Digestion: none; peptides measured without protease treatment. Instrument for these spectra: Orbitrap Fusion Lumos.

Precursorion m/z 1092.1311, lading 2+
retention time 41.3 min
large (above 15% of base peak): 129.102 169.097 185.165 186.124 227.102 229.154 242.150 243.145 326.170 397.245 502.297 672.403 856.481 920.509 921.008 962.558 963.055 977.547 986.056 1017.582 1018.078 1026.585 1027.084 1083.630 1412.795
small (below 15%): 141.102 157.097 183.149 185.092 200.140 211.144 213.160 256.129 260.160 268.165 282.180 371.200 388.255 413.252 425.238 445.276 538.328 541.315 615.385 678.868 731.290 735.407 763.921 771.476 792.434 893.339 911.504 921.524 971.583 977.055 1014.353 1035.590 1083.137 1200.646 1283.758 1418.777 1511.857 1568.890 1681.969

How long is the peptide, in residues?
Peptide length = 20 residues.

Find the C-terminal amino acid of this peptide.
Residue: leucine or isoleucine (L/I).

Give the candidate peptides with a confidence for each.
{"VLPEVVKRSFQEVGLGGKQL": "very strong"}

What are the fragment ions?
260.160,y2
388.255,y3
445.276,y4
502.297,y5
615.385,y6
672.403,y7
771.476,y8
1418.777,y13
986.056,y18(2+)
213.160,b2
538.328,b5
1283.758,b11
1412.795,b12
1511.857,b13
1568.890,b14
1681.969,b15
962.558,b18(2+)
1026.585,b19(2+)
242.150,y2-18
977.055,y18-18(2+)
977.547,y18-17(2+)
1017.582,b19-18(2+)
1018.078,b19-17(2+)
185.165,a2
1083.137,parent-18(2+)
1083.630,parent-17(2+)
243.145,internal GGK
326.170,internal PEV
425.238,internal PEVV
963.055,b18(2+) isotope
1027.084,b19(2+) isotope

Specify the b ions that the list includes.
b2, b5, b11, b12, b13, b14, b15, b18 and b19.